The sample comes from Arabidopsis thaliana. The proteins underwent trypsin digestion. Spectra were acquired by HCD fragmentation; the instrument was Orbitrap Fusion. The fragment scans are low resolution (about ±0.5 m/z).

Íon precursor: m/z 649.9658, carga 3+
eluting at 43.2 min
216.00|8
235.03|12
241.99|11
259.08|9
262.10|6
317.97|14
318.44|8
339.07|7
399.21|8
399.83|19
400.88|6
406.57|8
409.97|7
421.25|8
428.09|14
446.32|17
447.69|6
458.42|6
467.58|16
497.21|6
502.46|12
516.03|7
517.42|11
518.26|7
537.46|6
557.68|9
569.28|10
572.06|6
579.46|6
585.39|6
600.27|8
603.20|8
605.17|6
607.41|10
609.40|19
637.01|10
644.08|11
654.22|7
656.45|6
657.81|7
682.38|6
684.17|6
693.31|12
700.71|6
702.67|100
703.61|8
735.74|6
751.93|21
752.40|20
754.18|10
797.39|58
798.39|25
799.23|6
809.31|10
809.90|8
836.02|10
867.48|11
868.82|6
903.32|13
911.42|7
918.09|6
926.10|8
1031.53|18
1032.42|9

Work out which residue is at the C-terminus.
Lysine [K].

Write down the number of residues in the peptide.
Number of residues: 19.

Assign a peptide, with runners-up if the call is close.
AGSDDVGEWPHPPTPSGNK
Est. probability: 0.99

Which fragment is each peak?
702.67 [y13++]; 797.39 [y8]; 798.39 [y8 M+1]; 751.93 [y14++]; 609.40 [y11++]; 1031.53 [y10]; 446.32 [b5]; 467.58 [y9++]; 317.97 [y3]; 428.09 [b5-H2O]; 502.46 [y5]; 644.08 [p-H2O+++]; 809.31 [y15++]; 607.41 [y17+++]; 1032.42 [y10 M+1]; 216.00 [b3]; 399.21 [y8++]; 603.20 [y6]; 682.38 [y7-H2O]; 585.39 [y6-H2O]

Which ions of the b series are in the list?
b3 and b5.

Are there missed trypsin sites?
No, none.

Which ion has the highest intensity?
The ion y13++ accounts for m/z 702.67: the last 13 residues (GEWPHPPTPSGNK), charge 2+.